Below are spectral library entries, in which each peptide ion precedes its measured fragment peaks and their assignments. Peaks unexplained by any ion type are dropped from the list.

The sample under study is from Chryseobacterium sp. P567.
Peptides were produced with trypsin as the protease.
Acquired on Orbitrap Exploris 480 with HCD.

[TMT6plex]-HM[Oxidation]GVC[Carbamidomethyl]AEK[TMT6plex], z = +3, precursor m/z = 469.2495
110.071 83 immonium H | 133.043 36 immonium C(cam) | 230.170 76 cleaved tag | 257.635 48 b2++ | 286.147 81 b3++ | 335.682 13 b4++ | 339.234 12 a1 | 367.229 49 b1
376.276 100 y1 | 487.307 11 y2-H2O | 505.319 70 y2 | 507.288 31 b3-CH4SO | 571.287 23 b3 | 576.356 71 y3 | 606.354 18 b4-CH4SO | 642.362 11 a4
670.350 16 b4 | 736.388 58 y4
Conf.: firm

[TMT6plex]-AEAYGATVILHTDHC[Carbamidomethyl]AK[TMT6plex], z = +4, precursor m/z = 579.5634
110.071 58 immonium H | 133.043 5 immonium C(cam) | 136.076 86 immonium Y | 212.103 12 int GAT-H2O | 230.113 5 int GAT | 230.170 20 cleaved tag | 301.208 4 b1 | 314.208 4 int TVI
336.130 4 int HTD-H2O | 352.198 4 int LHT | 354.141 10 int HTD | 364.234 5 int ILH | 366.517 4 y7+++ | 372.705 12 y4++ | 376.276 29 y1 | 430.250 23 b2
447.312 27 y2 | 473.292 7 a3 | 480.742 18 y6++ | 501.287 68 b3 | 540.266 18 y7-H2O++ | 549.272 47 y7++ | 596.807 8 y8-H2O++ | 605.813 39 y8++
607.344 33 y3 | 636.354 9 a4 | 653.351 6 y9-H2O++ | 664.350 26 b4 | 702.885 4 y10-H2O++ | 711.890 15 y10++ | 721.371 70 b5 | 744.402 25 y4
762.413 7 y11++ | 762.914 10 y11++ isotope | 764.413 4 a6 | 786.412 4 b13++ | 792.407 34 b6 | 859.428 18 y5 | 865.461 4 a7 | 875.437 100 b7-H2O
893.454 19 b7 | 960.475 23 y6 | 974.511 5 b8-H2O | 992.520 5 b8 | 993.530 5 b8 isotope | 1097.538 10 y7
Conf.: firm

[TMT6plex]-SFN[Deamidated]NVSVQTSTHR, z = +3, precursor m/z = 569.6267
110.071 8 immonium H | 112.087 2 immonium R-NH3 | 120.081 3 immonium F | 158.092 3 y1-NH3 | 159.113 12 int VS-CO | 169.097 4 int VS-H2O | 175.119 22 y1 | 187.108 5 int VS
228.135 2 int VQ | 230.077 4 int N[Deamidated]N | 230.114 2 int QT | 230.170 12 cleaved tag | 295.151 5 y2-NH3 | 301.156 2 y5++ | 312.178 5 y2 | 317.202 8 b1
356.180 8 y6-H2O++ | 356.672 7 y6-NH3++ | 396.200 2 y3-NH3 | 413.227 6 y3 | 436.276 3 a2 | 446.261 3 b2-H2O | 458.238 3 y8++ | 464.271 21 b2
483.230 2 y4-NH3 | 500.258 17 y4 | 579.297 43 b3 | 583.295 2 y5-H2O | 584.278 3 y5-NH3 | 601.305 40 y5 | 665.343 5 a4 | 675.328 3 b4-H2O
676.315 4 b4-NH3 | 693.340 100 b4 | 711.353 10 y6-H2O | 712.338 15 y6-NH3 | 729.363 50 y6 | 764.413 7 a5 | 792.407 17 b5 | 810.425 2 y7-H2O
811.405 3 y7-NH3 | 828.430 23 y7 | 861.429 23 b6-H2O | 879.439 18 b6 | 897.455 4 y8-H2O | 898.438 5 y8-NH3 | 915.463 27 y8 | 950.515 3 a7
978.508 4 b7 | 1014.534 2 y9
Conf.: firm

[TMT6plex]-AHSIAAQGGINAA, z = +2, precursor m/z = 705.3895
110.071 5 immonium H | 143.081 4 y2-H2O | 143.118 12 int GI-CO | 158.092 29 int QG-CO | 161.092 8 y2 | 171.113 4 int GI | 186.087 45 int QG | 200.103 6 int AQ
228.134 18 int IN | 230.170 28 cleaved tag | 243.108 12 int QGG | 257.124 7 y3-H2O | 258.108 8 y3-NH3 | 275.135 10 y3 | 285.156 6 int GIN | 299.172 5 int INA
301.207 14 b1 | 314.147 6 int AQGG | 342.178 4 int GGIN | 356.192 7 int QGGI | 390.732 50 b6++ | 410.272 5 a2 | 438.266 28 b2 | 454.761 54 b7++
474.268 4 b8-H2O++ | 474.759 12 b8-NH3++ | 483.272 80 b8++ | 485.236 4 y6-NH3 | 497.305 6 a3 | 502.778 6 b9-H2O++ | 503.269 28 b9-NH3++ | 507.288 9 b3-H2O
511.782 100 b9++ | 525.297 59 b3 | 568.327 5 b10++ | 610.387 18 a4 | 616.838 4 b11-NH3++ | 620.371 17 b4-H2O | 625.345 6 b11++ | 638.381 58 b4
660.862 8 b12++ | 681.422 8 a5 | 709.418 93 b5 | 752.459 8 a6 | 762.446 4 b6-H2O | 780.455 78 b6 | 880.517 8 a7 | 908.514 38 b7
965.535 15 b8 | 994.561 5 a9 | 1005.530 7 b9-NH3 | 1022.556 56 b9 | 1107.643 8 a10 | 1135.644 8 b10
Conf.: firm

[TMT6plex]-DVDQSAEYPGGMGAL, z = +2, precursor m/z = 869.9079
132.102 9 y1 | 136.076 35 immonium Y | 203.139 4 y2 | 212.103 36 int PGG | 230.170 80 cleaved tag | 260.107 3 int MGA | 317.202 11 a1 | 343.144 7 int PGGM
345.199 6 b1 | 400.167 5 int PGGMG | 444.267 5 b2 | 471.202 15 int PGGMGA | 559.293 27 b3 | 602.296 28 y7 | 687.351 15 b4 | 756.375 5 b5-H2O
765.363 3 y8 | 774.381 17 b5 | 817.426 5 a6 | 827.415 8 b6-H2O | 845.418 26 b6 | 946.465 19 a7 | 956.461 4 b7-H2O | 974.461 100 b7
1109.524 19 a8 | 1137.524 50 b8 | 1348.628 4 b11
Conf.: firm

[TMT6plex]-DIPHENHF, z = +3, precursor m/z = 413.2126
110.071 100 immonium H | 120.081 62 immonium F | 166.086 18 y1 | 224.114 3 int NH-CO | 230.170 21 cleaved tag | 235.119 3 int PH | 252.109 3 int NH | 267.109 3 int HE
285.134 2 y2-H2O | 303.145 10 y2 | 342.150 4 y5++ | 345.197 53 b1 | 346.700 22 b4++ | 363.141 7 int HEN-H2O | 381.152 8 int HEN | 390.675 3 y6++
400.162 3 y3-NH3 | 411.222 15 b5++ | 417.188 4 y3 | 430.286 20 a2 | 458.281 72 b2 | 468.242 14 b6++ | 478.205 2 int PHEN | 528.220 4 y4-H2O
529.201 4 y4-NH3 | 546.229 3 y4 | 555.334 12 b3 | 664.397 2 a4 | 666.263 3 y5-NH3 | 683.289 6 y5 | 692.394 7 b4 | 780.339 3 y6
821.431 3 b5 | 935.477 4 b6
Conf.: good